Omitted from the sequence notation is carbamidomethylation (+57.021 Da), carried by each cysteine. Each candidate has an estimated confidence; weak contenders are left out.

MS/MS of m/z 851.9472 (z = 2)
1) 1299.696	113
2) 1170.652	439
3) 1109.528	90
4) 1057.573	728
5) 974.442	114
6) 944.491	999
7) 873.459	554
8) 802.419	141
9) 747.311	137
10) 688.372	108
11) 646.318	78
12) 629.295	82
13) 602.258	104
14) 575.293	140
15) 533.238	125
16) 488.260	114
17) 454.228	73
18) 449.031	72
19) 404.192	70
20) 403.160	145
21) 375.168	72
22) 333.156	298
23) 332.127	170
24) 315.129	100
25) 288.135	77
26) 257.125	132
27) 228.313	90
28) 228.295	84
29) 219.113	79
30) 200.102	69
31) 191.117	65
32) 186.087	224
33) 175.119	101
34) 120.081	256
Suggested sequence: FANAELIAANLSGANAR
Certainty: very strong, 99%
Modifications: none | Error: +0.0 ppm | Matched intensity: 79% | Cleavages seen: 12 of 16 | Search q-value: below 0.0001 | From protein: Pentapeptide repeats containing protein (CCNA_01968, A0A0H3CAS8) | Position in protein: 151-167 | Residues the ladder does not order: F1-A2, G13-A16
What each peak is: immonium F = 120.081, y1 = 175.119, internal AN = 186.087, a2 = 191.117, b2 = 219.113, internal ANA = 257.125, internal NAE = 315.129, b3 = 333.156, b4 = 404.192, y5 = 488.260, b5 = 533.238, y6 = 575.293, b6-NH3 = 629.295, b6 = 646.318, y7 = 688.372, y8 = 802.419, y9 = 873.459, y10 = 944.491, y11 = 1057.573, y12 = 1170.652, y13 = 1299.696

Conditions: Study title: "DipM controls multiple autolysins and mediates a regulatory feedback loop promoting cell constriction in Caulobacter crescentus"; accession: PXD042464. This sample is of Caulobacter vibrioides origin. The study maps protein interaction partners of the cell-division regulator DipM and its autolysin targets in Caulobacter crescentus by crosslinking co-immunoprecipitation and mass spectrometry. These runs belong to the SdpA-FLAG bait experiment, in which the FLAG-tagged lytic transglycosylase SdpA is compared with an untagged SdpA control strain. Experimental condition: strain: NA1000 derivative; material: cells; extract: anti-FLAG co-immunoprecipitation after formaldehyde crosslinking. Digested with trypsin. MS instrument: Q Exactive Plus | fragmentation: HCD.